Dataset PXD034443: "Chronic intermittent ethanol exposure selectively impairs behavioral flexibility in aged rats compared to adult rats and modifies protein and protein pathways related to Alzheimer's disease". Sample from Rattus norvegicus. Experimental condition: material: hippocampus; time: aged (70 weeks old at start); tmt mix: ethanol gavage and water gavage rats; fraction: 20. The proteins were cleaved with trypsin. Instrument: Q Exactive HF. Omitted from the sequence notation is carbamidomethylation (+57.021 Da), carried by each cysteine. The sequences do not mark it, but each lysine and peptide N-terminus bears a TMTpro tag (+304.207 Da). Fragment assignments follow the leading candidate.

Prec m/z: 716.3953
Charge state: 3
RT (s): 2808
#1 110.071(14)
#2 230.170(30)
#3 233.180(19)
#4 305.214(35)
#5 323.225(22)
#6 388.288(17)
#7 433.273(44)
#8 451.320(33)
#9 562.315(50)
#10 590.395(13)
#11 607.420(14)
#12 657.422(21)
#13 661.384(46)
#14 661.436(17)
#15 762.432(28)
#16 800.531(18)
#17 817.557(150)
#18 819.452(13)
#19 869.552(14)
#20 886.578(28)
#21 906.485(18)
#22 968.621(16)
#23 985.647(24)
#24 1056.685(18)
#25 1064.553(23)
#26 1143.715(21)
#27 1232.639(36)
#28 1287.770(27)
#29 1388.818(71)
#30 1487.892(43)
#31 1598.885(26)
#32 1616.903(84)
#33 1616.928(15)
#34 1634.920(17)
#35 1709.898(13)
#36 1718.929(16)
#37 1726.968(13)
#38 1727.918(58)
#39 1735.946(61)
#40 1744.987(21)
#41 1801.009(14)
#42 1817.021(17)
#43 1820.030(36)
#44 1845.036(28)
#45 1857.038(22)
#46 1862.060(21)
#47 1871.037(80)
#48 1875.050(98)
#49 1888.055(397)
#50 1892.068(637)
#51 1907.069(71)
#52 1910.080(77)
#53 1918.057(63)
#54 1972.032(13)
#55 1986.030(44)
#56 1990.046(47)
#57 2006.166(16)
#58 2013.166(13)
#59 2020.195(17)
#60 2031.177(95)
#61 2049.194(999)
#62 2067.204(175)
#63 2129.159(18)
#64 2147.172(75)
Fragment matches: {"451.320": "y1+ +K", "607.420": "y2+ +R", "817.557": "y4+ +PI", "433.273": "b1+ +Q", "562.315": "b2+ +E", "661.384": "b3+ +V", "762.432": "b4+ +T", "819.452": "b5+ +G", "906.485": "b6+ +S", "1064.553": "b8+ +SA", "590.395": "y2-NH3+", "800.531": "y4-NH3+", "886.578": "y5-H3PO4+", "985.647": "y6-H3PO4+", "1056.685": "y7-H3PO4+", "1143.715": "y8-H3PO4+", "1287.770": "y10-H3PO4+", "1388.818": "y11-H3PO4+", "1487.892": "y12-H3PO4+", "1616.928": "y13-H3PO4+", "1232.639": "b10-H3PO4+", "1598.885": "b13-H3PO4+", "2147.172": "prec+", "305.214": "cleaved tag"}
Top hit: QEVTGSSAVS(ph)PIRK
How sure: secure
Elemental formula: C77[13C]14H158N21[15N]4O31P | Calculated mass: 2146.1644 Da | Mass error: -0.2 ppm | Protein's organism: Rattus norvegicus | Observed mass: 2146.164 Da